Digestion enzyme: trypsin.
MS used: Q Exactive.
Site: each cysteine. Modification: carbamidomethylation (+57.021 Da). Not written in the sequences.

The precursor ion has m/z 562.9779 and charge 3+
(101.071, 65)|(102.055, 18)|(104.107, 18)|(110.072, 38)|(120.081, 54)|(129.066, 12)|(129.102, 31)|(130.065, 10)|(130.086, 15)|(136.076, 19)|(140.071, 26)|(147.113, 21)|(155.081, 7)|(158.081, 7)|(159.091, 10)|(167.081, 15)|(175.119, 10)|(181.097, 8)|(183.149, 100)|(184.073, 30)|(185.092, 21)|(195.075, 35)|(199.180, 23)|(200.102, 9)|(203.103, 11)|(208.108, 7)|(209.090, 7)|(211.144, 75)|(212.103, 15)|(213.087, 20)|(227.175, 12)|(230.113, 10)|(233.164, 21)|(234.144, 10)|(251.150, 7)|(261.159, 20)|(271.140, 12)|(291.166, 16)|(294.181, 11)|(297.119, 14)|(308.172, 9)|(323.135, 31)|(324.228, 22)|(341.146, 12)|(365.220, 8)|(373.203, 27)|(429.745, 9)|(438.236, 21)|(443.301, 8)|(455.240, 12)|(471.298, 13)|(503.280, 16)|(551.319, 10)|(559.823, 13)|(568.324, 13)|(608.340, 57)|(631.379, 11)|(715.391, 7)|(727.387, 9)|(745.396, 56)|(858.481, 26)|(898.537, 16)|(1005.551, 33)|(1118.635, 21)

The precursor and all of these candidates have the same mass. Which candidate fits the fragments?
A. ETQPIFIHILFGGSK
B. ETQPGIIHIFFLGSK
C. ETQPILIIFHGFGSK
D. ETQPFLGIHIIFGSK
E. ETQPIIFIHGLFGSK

Answer: E (ETQPIIFIHGLFGSK). Per candidate, the matched b and y ions number 9 for A, 5 for B, 9 for C, 6 for D and 15 for E.

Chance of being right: 99%
Interpreted peaks: 101.071 is imm(Q), 102.055 is a1, 110.072 is imm(H), 120.081 is imm(F), 129.102 is y1-H2O, 130.086 is y1-NH3, 147.113 is y1, 203.103 is a2, 213.087 is b2-H2O, 234.144 is y2, 291.166 is y3, 308.172 is int(IHG), 324.228 is int(PII), 341.146 is b3-H2O, 373.203 is y7 2+, 429.745 is y8 2+, 438.236 is y4, 455.240 is int(FIHG), 471.298 is int(PIIF), 503.280 is y9 2+, 551.319 is y5, 559.823 is y10 2+, 608.340 is y6, 727.387 is b13 2+, 745.396 is y7, 858.481 is y8, 1005.551 is y9, 1118.635 is y10